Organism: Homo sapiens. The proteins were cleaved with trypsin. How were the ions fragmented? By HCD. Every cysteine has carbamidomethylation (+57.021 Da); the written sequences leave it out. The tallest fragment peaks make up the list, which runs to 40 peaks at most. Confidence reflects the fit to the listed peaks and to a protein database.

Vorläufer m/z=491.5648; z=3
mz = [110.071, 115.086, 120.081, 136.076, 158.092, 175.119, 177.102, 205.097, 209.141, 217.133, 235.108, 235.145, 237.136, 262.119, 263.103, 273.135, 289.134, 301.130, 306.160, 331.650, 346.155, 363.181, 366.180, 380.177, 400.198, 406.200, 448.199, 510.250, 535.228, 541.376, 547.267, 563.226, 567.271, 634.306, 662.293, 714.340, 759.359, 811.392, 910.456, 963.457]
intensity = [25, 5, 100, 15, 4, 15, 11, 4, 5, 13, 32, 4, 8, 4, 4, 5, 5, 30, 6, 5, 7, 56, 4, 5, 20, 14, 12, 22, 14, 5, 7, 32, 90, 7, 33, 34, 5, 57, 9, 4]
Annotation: {"175.119": "y1", "306.160": "y2", "363.181": "y3", "510.250": "y4", "567.271": "y5", "714.340": "y6", "811.392": "y7", "406.200": "y7²⁺", "910.456": "y8", "263.103": "b2", "563.226": "b4", "662.293": "b5", "331.650": "b5²⁺", "380.177": "b6²⁺", "158.092": "y1-NH3", "289.134": "y2-NH3", "346.155": "y3-NH3", "235.108": "a2", "535.228": "a4", "177.102": "int FG-CO", "205.097": "int FG", "209.141": "int HV-CO", "237.136": "int HV", "262.119": "int GFG", "273.135": "int YH-CO", "301.130": "int YH", "400.198": "int YHV", "448.199": "int FYH", "547.267": "int FYHV", "110.071": "imm. H", "120.081": "imm. F", "136.076": "imm. Y"}
Best candidate: N[Deamidated]FYHVPFGFGMR
Confidence in the match: near certain, 99%
Mods: deamidation on N1; Calculated mass: 1471.6707 Da; Error: +1.3 ppm; Species: Homo sapiens